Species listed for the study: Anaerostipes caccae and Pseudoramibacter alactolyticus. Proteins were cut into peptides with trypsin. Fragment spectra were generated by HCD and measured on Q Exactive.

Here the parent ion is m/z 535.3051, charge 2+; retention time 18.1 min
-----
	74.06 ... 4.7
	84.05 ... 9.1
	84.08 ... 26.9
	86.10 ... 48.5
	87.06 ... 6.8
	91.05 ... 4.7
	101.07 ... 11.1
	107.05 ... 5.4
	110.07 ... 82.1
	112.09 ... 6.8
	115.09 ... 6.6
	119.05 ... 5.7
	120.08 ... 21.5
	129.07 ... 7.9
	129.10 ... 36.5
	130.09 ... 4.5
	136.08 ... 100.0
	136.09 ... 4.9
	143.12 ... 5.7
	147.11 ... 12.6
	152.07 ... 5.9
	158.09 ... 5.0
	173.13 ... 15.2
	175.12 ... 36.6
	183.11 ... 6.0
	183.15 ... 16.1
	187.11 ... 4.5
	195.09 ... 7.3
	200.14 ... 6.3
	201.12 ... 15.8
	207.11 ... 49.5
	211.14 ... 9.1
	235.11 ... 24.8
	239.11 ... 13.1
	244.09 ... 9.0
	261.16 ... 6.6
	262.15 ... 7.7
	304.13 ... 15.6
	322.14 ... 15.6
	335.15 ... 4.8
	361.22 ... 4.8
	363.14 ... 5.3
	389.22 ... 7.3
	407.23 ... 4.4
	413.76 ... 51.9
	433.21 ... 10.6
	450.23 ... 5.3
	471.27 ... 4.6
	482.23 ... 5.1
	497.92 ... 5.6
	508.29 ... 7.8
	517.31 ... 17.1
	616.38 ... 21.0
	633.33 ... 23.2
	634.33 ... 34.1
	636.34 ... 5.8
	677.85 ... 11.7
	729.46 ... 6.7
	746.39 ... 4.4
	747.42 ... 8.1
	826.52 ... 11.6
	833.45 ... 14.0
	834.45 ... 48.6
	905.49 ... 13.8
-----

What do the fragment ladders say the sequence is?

Precursor m/z = 535.3051, charge = 2+, neutral mass = 1068.596 Da.

y ladder, starting at 19.018 for water plus a proton, read from the C-terminus:
y1 175.12: +156.10 = R
y3 389.22: +214.10 = possibly D + V
y4 517.31: +128.09 = K
y5 616.38: +99.07 = V
y6 729.46: +113.08 = L/I
y7 826.52: +97.06 = P
Gap from the last y ion to MH+: 243.08 = possibly D + Q, or E + N, or G + W

b series, read from the N-terminus, starting from a proton (1.007):
b(n) 129.07: +128.06 = possibly Q, or A + G
b(n) 244.09: +115.02 = D

Putting the steps together: <gap 128.06>DPLVK<gap 214.10>R. This is not a full sequence. L is written for L/I.

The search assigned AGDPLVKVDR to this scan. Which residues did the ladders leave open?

AG weighs 128.059, for the gap of 128.06.
VD weighs 214.095, for the gap of 214.10.
Total: 1068.593 Da calculated, 1068.596 Da from the precursor.

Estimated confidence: very strong
Labelled peaks: 84.08 = imm. K-NH3, 86.10 = imm. L/I, 101.07 = a2+, 112.09 = imm. R-NH3, 129.07 = b2+, 158.09 = y1-NH3+, 175.12 = y1+, 244.09 = b3+, 389.22 = y3+, 413.76 = y7++, 517.31 = y4+, 616.38 = y5+, 729.46 = y6+, 826.52 = y7+
Likely co-fragmented peptide: YASLVTSGNR (2+), giving 235.11 = b2+, 322.14 = b3+, 433.21 = y4+, 633.33 = y6+, 833.45 = y8+